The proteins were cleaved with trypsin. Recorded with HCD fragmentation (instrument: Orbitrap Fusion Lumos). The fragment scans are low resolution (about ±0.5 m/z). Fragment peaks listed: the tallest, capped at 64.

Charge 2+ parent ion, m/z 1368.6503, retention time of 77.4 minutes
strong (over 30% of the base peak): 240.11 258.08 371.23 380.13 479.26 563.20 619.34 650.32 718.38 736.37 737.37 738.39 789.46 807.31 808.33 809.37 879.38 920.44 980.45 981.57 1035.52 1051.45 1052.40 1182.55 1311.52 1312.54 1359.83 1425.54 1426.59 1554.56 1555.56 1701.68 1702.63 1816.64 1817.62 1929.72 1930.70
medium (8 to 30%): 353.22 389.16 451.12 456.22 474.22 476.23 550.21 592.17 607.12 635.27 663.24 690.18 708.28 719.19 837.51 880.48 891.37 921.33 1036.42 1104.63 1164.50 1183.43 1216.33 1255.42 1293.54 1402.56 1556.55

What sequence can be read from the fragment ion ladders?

Precursor record: m/z 1368.6503 | charge 2+ | neutral mass 2735.286 Da.

From a start of water plus a proton (19.018), the y ions read from the C-terminal end:
y(n) 389.16: +370.14 = a gap that this step does not resolve
y(n) 476.23: +87.07 = S
y(n) 563.20: +86.97 = S
y(n) 650.32: +87.12 = S
y(n) 737.37: +87.05 = S
y(n) 808.33: +70.96 = A
y(n) 879.38: +71.05 = A
y(n) 980.45: +101.07 = T
y(n) 1051.45: +71.00 = A
y(n) 1425.54: +374.09 = a gap that this step does not resolve
y(n) 1554.56: +129.02 = E
y(n) 1701.68: +147.12 = F
y(n) 1816.64: +114.96 = D
y(n) 1929.72: +113.08 = L/I
From the last y ion to the intact peptide (MH+): 806.57 = a gap that this step does not resolve

With a proton (1.007) as the starting point, the b ladder from the N-terminus reads:
b2 258.08: +257.07 = tentatively A + W, or C(+57.02) + P, or E + K/Q, or R + T, order unknown
b3 371.23: +113.15 = L/I
b4 474.22: +102.99 = C
b6 736.37: +262.15 = tentatively D + F, or D + M(+15.99), or M + M, or V + Y, order unknown
b7 807.31: +70.94 = A
b8 920.44: +113.13 = L/I
b9 1035.52: +115.08 = D

Putting the steps together: (257.07 Da)LC(262.15 Da)ALDFE(374.09 Da)ATAASSSS(370.14 Da). This is not a full sequence. Leu and Ile weigh the same, so both are written L.

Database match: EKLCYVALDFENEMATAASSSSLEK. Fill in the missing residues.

- EK: calculated 257.138, observed 257.07
- YV: calculated 262.132, observed 262.15
- NEM: calculated 374.126, observed 374.09
- LEK: calculated 370.222, observed 370.14
Total: 2735.267 Da calculated, 2735.286 Da from the precursor.

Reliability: high, 90%
Peak identities: [(389.16, "y3 +LEK"), (476.23, "y4 +S"), (563.20, "y5 +S"), (650.32, "y6 +S"), (737.37, "y7 +S"), (808.33, "y8 +A"), (879.38, "y9 +A"), (980.45, "y10 +T"), (1051.45, "y11 +A"), (592.17, "y12++ +M"), (1425.54, "y14 +NE"), (1554.56, "y15 +E"), (1701.68, "y16 +F"), (1816.64, "y17 +D"), (1929.72, "y18 +L"), (258.08, "b2 +EK"), (371.23, "b3 +L"), (474.22, "b4 +C"), (736.37, "b6 +YV"), (807.31, "b7 +A"), (920.44, "b8 +L"), (1035.52, "b9 +D"), (240.11, "b2-H2O"), (353.22, "b3-H2O"), (456.22, "b4-H2O"), (718.38, "b6-H2O"), (708.28, "a6"), (1164.50, "b10-H2O or y12-H2O"), (1182.55, "y12 or b10"), (1293.54, "b11-H2O or y13-H2O"), (1311.52, "y13 or b11"), (1359.83, "p-H2O++"), (738.39, "y7 isotope"), (809.37, "y8 isotope"), (880.48, "y9 isotope"), (921.33, "b8 isotope"), (981.57, "y10 isotope"), (1036.42, "b9 isotope"), (1052.40, "y11 isotope"), (1426.59, "y14 isotope"), (1555.56, "y15 isotope"), (1702.63, "y16 isotope"), (1817.62, "y17 isotope"), (1930.70, "y18 isotope")]